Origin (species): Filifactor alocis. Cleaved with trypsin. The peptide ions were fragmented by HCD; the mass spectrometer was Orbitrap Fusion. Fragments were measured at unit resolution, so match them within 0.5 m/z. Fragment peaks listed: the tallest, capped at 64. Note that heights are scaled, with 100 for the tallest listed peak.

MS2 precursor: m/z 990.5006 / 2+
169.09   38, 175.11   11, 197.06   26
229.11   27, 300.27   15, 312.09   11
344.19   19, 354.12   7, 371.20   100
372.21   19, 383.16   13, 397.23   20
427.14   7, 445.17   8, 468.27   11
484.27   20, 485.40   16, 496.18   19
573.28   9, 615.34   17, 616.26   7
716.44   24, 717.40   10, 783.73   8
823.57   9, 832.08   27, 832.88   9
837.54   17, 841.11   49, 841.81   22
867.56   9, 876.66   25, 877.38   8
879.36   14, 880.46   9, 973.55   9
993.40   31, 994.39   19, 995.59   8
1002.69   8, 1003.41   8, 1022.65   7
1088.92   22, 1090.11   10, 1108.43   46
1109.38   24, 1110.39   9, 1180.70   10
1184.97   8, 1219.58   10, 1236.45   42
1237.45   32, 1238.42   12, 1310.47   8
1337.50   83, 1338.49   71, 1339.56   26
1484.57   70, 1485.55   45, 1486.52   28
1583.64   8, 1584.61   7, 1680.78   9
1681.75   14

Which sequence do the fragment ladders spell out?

The precursor ion (m/z 990.5006, charge 2+) has a neutral mass of 1978.987 Da.

Stepping through the y ions from the C-terminus, beginning from water plus a proton (19.018):
y1 175.11: +156.09 = R
y3 371.20: +196.09 = maybe P + V; order not shown
y4 484.27: +113.07 = L/I
y5 615.34: +131.07 = M
y6 716.44: +101.10 = T
y7 879.36: +162.92 = Y
y8 993.40: +114.04 = N
y9 1108.43: +115.03 = D
y10 1236.45: +128.02 = K/Q
y11 1337.50: +101.05 = T
y12 1484.57: +147.07 = F
y13 1583.64: +99.07 = V
y14 1680.78: +97.14 = P
Subtracting the last y ion from MH+: 299.21 = maybe L/I + W; order not shown

b fragments, read from the N-terminus, starting with one proton (1.007):
b2 229.11: +228.10 = maybe D + L/I, or E + V, or M + P, or N + N; order not shown
b3 300.27: +71.16 = A
b4 397.23: +96.96 = P
b5 496.18: +98.95 = V

From these steps alone: [228.10 Da]APVFT(K/Q)DNYTML[196.09 Da]R. L = Leu or Ile.

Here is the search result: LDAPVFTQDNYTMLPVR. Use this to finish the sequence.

Gap 228.10 -> LD (228.111)
Gap 196.09 -> PV (196.121)
Calculated mass 1978.982 Da; observed 1978.987 Da.

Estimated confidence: almost certain, 99%
What each peak is:
175.11 → y1
229.11 → b2
300.27 → b3
354.12 → y3-NH3
371.20 → y3
372.21 → y3 M+1
397.23 → b4
468.27 → a5
484.27 → y4
496.18 → b5
615.34 → y5
616.26 → y5 M+1
716.44 → y6
717.40 → y6 M+1
841.11 → y14²⁺
867.56 → y15-H2O²⁺
876.66 → y15²⁺
879.36 → y7
880.46 → y7 M+1
993.40 → y8
994.39 → y8 M+1
1108.43 → y9
1109.38 → y9 M+1
1219.58 → y10-NH3
1236.45 → y10
1237.45 → y10 M+1
1337.50 → y11
1338.49 → y11 M+1
1484.57 → y12
1485.55 → y12 M+1
1583.64 → y13
1584.61 → y13 M+1
1680.78 → y14